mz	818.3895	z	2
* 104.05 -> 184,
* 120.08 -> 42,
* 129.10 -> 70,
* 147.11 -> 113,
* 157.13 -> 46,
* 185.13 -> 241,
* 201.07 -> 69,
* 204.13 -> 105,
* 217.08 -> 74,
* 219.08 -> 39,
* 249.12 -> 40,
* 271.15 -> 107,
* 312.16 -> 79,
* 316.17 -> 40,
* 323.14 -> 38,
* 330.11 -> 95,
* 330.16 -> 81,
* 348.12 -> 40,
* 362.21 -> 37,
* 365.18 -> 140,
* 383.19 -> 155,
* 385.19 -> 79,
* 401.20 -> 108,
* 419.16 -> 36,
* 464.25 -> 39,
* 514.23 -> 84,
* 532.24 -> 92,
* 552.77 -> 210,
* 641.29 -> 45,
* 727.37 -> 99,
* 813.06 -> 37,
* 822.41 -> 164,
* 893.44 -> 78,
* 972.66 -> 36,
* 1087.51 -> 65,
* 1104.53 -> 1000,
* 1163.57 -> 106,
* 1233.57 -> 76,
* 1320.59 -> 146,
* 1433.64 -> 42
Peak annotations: 147.11 (y1 +K), 365.18 (y3 +SM), 464.25 (y4 +V), 822.41 (y8), 893.44 (y9 +A), 1104.53 (y11 +PN), 552.77 (y11++), 1233.57 (y12 +E), 1320.59 (y13 +S), 185.13 (b2 +LA), 316.17 (b3 +M), 532.24 (b5 +SE), 129.10 (y1-H2O), 1087.51 (y11-NH3), 1433.64 (y14-H2O), 385.19 (b4-H2O), 514.23 (b5-H2O), 157.13 (a2), 201.07 (int. MS-H2O), 217.08 (int. SE), 219.08 (int. MS), 330.11 (int. MSE-H2O), 348.12 (int. MSE), 401.20 (int. SDVV), 419.16 (int. AMSE), 104.05 (Imm-M)
Plausible peptides:
1) LAMSEPNAGSDVVSMK	secure
Elemental formula: C67H114N18O25S2 | Calculated mass: 1634.7644 Da | Error: +0.0 ppm | Intensity explained: 77% | Species: Homo sapiens | Observed mass: 1634.764 Da | Order not fixed by the main ion series: L1-A2, P6-N7, G9-V12, S14-M15

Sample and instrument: The biological material was derived from Homo sapiens. Recorded for this sample: method: Q Exactive, LC-MS/MS. Dissociation method: HCD.